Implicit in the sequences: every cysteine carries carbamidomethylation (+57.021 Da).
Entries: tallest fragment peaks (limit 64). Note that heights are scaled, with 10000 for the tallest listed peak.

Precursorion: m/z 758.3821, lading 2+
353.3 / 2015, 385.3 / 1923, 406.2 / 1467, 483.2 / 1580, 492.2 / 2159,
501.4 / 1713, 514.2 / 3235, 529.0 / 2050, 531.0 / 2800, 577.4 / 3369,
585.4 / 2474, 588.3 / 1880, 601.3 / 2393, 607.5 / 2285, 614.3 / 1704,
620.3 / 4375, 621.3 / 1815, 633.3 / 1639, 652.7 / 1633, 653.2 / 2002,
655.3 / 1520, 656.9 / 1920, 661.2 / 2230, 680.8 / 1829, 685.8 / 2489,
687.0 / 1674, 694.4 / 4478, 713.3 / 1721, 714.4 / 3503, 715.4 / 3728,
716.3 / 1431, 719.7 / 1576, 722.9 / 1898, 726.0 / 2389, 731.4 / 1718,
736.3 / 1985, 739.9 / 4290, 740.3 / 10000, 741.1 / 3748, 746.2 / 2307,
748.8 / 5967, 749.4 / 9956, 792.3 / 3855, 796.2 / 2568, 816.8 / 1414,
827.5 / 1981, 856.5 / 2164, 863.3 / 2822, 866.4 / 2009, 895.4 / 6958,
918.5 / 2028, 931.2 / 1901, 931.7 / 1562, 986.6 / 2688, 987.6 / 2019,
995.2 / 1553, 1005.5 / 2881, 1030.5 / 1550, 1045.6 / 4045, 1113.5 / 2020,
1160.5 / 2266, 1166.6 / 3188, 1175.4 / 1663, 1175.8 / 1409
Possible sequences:
1. TALAEVESGGSEPLR (confidence 99%)
Chemical formula: C63H106N18O25
Monoisotopic mass: 1514.7577 Da
Precursor error: -5.3 ppm
Explained intensity: 19%
Bonds covered: 7 of 14
Observed mass: 1514.750 Da
Stretches of unproven order: T1-E5, P13-R15
Labelled peaks:
353.3 / 2015 [none], 385.3 / 1923 [y3], 406.2 / 1467 [none], 483.2 / 1580 [none], 492.2 / 2159 [none],
501.4 / 1713 [none], 514.2 / 3235 [y4], 529.0 / 2050 [none], 531.0 / 2800 [none], 577.4 / 3369 [none],
585.4 / 2474 [b6], 588.3 / 1880 [none], 601.3 / 2393 [y5], 607.5 / 2285 [none], 614.3 / 1704 [none],
620.3 / 4375 [none], 621.3 / 1815 [none], 633.3 / 1639 [none], 652.7 / 1633 [none], 653.2 / 2002 [none],
655.3 / 1520 [none], 656.9 / 1920 [none], 661.2 / 2230 [none], 680.8 / 1829 [none], 685.8 / 2489 [none],
687.0 / 1674 [none], 694.4 / 4478 [none], 713.3 / 1721 [none], 714.4 / 3503 [b7], 715.4 / 3728 [y7],
716.3 / 1431 [y7 M+1], 719.7 / 1576 [none], 722.9 / 1898 [none], 726.0 / 2389 [none], 731.4 / 1718 [none],
736.3 / 1985 [none], 739.9 / 4290 [none], 740.3 / 10000 [none], 741.1 / 3748 [none], 746.2 / 2307 [none],
748.8 / 5967 [none], 749.4 / 9956 [parent-H2O++], 792.3 / 3855 [none], 796.2 / 2568 [none], 816.8 / 1414 [none],
827.5 / 1981 [none], 856.5 / 2164 [none], 863.3 / 2822 [none], 866.4 / 2009 [none], 895.4 / 6958 [none],
918.5 / 2028 [none], 931.2 / 1901 [none], 931.7 / 1562 [none], 986.6 / 2688 [none], 987.6 / 2019 [none],
995.2 / 1553 [none], 1005.5 / 2881 [none], 1030.5 / 1550 [y10], 1045.6 / 4045 [none], 1113.5 / 2020 [b12-H2O],
1160.5 / 2266 [none], 1166.6 / 3188 [none], 1175.4 / 1663 [none], 1175.8 / 1409 [none]

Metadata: Material from Prymnesium parvum was analysed. Experimental condition: strain: 12B1; material: lyophilized cell pellet; extract: tryptic peptides (urea/SDS lysate). Digestion enzyme: trypsin. Instrument: Orbitrap Fusion; fragmentation: CID. The fragment scans are low resolution (about ±0.5 m/z).